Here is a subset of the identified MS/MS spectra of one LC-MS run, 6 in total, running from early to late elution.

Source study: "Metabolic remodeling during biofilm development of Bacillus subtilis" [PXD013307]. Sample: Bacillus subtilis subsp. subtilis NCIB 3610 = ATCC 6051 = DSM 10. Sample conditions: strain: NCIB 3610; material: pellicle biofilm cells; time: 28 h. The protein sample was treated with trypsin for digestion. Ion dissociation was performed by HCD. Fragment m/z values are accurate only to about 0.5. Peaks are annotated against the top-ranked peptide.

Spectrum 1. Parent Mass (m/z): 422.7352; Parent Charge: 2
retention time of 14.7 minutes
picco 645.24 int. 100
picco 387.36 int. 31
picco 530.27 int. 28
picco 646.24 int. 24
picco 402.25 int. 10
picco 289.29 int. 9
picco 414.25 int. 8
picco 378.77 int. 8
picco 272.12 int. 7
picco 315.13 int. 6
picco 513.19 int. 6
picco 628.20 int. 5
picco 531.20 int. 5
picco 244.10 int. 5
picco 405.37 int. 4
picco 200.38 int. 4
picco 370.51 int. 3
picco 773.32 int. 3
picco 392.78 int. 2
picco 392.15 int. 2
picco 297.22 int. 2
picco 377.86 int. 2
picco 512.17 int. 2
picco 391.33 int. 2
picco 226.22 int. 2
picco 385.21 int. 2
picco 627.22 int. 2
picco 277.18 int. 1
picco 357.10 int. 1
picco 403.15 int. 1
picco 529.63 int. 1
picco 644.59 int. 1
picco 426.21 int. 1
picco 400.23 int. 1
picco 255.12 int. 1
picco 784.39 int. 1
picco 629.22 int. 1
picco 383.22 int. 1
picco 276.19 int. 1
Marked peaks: 272.12 = y2-NH3; 289.29 = y2; 297.22 = b3-H2O; 315.13 = b3; 387.36 = y6 2+; 402.25 = y3; 403.15 = y3 iso1; 513.19 = y4-NH3; 530.27 = y4; 531.20 = y4 iso1; 628.20 = y5-NH3; 629.22 = y5-NH3 iso1; 645.24 = y5; 646.24 = y5 iso1; 773.32 = y6
Peptide candidates:
* AKDQINR [99%]
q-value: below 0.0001; Residues whose order the peaks leave open: N6-R7

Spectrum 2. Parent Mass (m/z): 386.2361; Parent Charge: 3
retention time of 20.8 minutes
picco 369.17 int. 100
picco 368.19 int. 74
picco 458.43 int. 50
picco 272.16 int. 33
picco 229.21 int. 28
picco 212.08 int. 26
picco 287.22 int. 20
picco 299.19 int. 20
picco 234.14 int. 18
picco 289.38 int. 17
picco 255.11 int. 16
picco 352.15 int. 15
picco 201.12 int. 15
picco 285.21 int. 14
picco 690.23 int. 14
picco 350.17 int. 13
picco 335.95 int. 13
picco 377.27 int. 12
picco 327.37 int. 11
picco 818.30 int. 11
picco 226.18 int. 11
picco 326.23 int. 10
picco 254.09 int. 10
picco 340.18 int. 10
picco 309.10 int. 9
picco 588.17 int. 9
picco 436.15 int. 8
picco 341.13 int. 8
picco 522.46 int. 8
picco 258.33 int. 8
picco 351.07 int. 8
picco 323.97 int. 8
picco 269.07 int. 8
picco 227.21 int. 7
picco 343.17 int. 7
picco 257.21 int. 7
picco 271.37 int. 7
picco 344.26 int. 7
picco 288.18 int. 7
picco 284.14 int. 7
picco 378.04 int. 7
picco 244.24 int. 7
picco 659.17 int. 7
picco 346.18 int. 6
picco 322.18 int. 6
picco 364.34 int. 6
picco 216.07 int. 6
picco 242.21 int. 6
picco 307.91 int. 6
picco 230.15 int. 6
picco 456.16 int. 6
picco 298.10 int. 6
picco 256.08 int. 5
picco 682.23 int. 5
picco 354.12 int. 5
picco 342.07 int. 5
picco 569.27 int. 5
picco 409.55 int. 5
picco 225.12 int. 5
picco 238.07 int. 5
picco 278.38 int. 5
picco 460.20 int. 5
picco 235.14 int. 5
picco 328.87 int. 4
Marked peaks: 216.07 = y2-H2O; 234.14 = y2 or b4 2+; 242.21 = b2; 340.18 = b6-H2O 2+; 458.43 = y8 2+; 460.20 = y4; 690.23 = y6; 818.30 = y7
Peptide candidates:
* IKPKDDLISK [98%]
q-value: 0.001; Residues whose order the peaks leave open: I1-K2, L7-K10

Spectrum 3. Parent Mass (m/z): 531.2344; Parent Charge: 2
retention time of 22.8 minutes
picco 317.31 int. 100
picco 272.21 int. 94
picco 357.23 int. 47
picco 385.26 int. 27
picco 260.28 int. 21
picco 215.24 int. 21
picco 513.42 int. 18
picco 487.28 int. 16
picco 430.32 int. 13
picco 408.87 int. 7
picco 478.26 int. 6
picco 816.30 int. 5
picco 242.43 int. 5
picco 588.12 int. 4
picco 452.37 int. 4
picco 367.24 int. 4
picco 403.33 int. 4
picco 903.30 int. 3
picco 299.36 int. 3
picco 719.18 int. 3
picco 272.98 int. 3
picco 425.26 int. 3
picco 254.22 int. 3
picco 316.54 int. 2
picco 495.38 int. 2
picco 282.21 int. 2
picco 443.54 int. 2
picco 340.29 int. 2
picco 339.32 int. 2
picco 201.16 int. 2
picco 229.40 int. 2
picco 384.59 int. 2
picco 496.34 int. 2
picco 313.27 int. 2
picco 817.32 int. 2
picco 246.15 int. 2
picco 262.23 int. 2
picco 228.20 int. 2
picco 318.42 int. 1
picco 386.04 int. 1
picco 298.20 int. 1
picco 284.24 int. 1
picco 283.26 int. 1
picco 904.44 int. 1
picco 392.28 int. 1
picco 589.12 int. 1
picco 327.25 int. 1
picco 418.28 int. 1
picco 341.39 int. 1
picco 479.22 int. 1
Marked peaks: 408.87 = y6 2+; 425.26 = y3; 452.37 = y7 2+; 588.12 = y4; 589.12 = y4 iso1; 719.18 = y5; 816.30 = y6; 817.32 = y6 iso1; 903.30 = y7; 904.44 = y7 iso1
Peptide candidates:
* SASPMYYDK [90%]
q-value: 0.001; Residues whose order the peaks leave open: S1-A2, Y7-K9

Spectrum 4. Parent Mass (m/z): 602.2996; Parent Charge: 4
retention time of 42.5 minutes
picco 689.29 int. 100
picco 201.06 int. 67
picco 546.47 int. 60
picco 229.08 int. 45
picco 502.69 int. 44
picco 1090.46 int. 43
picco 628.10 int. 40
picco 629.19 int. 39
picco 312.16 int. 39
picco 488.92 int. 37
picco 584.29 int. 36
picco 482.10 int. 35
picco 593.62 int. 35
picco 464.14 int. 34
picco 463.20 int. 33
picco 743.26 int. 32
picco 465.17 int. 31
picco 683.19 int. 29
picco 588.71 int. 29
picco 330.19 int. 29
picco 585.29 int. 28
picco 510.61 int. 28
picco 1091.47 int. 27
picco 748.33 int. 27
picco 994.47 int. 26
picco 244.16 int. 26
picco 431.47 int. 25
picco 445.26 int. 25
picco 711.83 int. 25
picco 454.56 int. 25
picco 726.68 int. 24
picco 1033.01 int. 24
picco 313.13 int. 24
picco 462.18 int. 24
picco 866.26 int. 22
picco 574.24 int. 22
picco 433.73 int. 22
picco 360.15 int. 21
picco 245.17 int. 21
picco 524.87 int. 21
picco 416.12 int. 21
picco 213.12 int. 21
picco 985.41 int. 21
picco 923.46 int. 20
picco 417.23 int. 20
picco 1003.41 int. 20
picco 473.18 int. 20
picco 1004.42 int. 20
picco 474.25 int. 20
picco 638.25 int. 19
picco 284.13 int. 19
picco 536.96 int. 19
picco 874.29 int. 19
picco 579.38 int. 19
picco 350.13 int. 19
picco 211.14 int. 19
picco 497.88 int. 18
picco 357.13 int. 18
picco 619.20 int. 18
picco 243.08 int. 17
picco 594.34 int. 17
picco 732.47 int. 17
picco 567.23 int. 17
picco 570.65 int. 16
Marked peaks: 201.06 = a2; 211.14 = b2-H2O; 229.08 = b2; 284.13 = y2; 431.47 = y7 2+ or y3; 588.71 = y10 2+; 619.20 = y5; 689.29 = y18 3+; 748.33 = y6; 1033.01 = y18 2+
Peptide candidates:
* IDIPSEHTSLHDSLIEMGFHK [99%]
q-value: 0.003; Residues whose order the peaks leave open: I1-D2, P4-H11, D12-I15, M17-F19, H20-K21

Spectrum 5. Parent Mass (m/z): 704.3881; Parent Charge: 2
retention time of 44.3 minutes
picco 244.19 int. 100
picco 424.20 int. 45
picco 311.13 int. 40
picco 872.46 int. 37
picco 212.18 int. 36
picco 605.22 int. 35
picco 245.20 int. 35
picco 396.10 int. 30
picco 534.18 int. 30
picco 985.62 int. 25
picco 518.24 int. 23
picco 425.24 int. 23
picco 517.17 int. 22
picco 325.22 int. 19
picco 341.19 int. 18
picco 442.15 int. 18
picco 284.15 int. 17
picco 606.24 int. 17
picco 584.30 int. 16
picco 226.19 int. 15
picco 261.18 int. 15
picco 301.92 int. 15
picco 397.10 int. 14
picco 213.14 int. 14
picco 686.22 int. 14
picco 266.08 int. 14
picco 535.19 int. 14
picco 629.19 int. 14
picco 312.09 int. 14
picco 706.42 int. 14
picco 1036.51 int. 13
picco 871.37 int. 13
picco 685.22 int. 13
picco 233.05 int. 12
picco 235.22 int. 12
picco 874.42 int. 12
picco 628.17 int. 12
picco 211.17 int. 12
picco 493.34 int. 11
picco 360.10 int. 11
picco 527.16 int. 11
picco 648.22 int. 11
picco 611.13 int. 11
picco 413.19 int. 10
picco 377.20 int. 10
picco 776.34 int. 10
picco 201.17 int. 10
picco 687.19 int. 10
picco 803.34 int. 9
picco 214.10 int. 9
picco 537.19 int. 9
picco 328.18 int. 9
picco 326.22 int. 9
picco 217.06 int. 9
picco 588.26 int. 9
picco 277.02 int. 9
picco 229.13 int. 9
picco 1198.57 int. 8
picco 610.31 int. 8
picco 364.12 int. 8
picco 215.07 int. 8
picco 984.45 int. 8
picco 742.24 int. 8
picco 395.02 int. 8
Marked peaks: 211.17 = b2; 226.19 = y2-H2O; 244.19 = y2; 325.22 = b3; 341.19 = y3-H2O; 413.19 = y4-NH3; 424.20 = b4; 527.16 = y5; 537.19 = b5; 584.30 = y6; 685.22 = y7; 706.42 = b6-NH3; 871.37 = y8; 984.45 = y9
Peptide candidates:
* LPNVIWTGPADPK [99%]
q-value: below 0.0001; Residues whose order the peaks leave open: L1-P2, P9-D11, P12-K13

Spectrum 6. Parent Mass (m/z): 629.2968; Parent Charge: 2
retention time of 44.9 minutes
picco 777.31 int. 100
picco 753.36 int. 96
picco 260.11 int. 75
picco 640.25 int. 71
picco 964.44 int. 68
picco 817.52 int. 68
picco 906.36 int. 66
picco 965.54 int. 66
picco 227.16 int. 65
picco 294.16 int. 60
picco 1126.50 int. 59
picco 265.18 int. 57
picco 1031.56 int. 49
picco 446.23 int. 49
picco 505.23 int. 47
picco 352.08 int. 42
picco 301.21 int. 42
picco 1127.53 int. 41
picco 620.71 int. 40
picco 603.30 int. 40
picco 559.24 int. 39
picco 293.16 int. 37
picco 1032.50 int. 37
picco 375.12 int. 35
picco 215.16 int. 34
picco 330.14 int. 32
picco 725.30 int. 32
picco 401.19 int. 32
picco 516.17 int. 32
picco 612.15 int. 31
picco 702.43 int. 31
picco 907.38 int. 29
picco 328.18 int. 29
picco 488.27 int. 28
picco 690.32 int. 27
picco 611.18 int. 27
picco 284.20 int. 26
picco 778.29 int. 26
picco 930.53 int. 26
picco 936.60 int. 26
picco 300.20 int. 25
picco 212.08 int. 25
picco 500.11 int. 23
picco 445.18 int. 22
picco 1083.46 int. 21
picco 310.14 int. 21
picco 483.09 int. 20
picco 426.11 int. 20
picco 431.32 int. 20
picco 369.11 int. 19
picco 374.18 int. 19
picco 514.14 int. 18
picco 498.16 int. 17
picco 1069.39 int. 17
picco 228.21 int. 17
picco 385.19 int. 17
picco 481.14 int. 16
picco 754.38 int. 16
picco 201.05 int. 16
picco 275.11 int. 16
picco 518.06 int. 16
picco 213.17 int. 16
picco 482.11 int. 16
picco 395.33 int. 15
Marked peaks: 260.11 = y2; 352.08 = b3; 375.12 = y3; 446.23 = y4; 481.14 = b4; 559.24 = y5; 690.32 = y6; 777.31 = y7; 778.29 = y7 iso1; 906.36 = y8; 907.38 = y8 iso1; 1069.39 = y9; 1126.50 = y10; 1127.53 = y10 iso1
Peptide candidates:
* MGYESMLADIK [99%]
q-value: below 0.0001; Residues whose order the peaks leave open: I10-K11